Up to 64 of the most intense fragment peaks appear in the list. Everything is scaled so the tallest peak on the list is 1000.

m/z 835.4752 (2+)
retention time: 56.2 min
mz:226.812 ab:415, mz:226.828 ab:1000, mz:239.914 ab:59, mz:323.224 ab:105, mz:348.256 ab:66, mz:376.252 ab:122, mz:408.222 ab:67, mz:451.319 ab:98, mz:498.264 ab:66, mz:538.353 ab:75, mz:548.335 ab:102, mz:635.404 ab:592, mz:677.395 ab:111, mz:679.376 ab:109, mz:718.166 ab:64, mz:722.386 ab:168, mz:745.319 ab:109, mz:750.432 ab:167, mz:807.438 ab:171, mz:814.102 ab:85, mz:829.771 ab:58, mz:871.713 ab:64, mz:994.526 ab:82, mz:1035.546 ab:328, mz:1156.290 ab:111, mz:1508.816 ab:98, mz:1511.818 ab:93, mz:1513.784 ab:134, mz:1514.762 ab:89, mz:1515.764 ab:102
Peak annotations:
| m/z | ion |
|---|---|
| 451.319 | y1 |
| 538.353 | y2 |
| 635.404 | y3 |
| 750.432 | y4 |
| 376.252 | b1 |
| 548.335 | b3 |
| 679.376 | b4 |
| 807.438 | b5 |
| 1035.546 | b7 |
| 348.256 | a1 |
Sequence: [TMTpro]-ATAMQIDPSK[TMTpro]
Match confidence: near certain, 99%
Runners-up: nothing close
Modifications: a TMTpro tag on the N-terminus and a TMTpro tag on K10 | Precursor mass error: -0.4 ppm | Share of listed intensity explained: 37% | Backbone bonds with an ion: 8 of 9 | Protein match: Probable lipoprotein (lemA, Q6MNN7) | Residues the ladder does not order: T2-A3

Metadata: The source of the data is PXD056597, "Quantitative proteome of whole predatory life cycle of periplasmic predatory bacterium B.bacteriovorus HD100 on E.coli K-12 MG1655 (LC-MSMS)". The biological source of the sample is Bdellovibrio bacteriovorus HD100. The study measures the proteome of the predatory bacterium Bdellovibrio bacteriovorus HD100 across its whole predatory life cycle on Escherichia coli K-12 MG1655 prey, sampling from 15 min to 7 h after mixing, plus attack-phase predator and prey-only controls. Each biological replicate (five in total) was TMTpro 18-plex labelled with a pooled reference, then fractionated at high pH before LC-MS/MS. The peptides come from proteins digested with trypsin. Measurements were performed with Orbitrap Fusion Lumos as the instrument.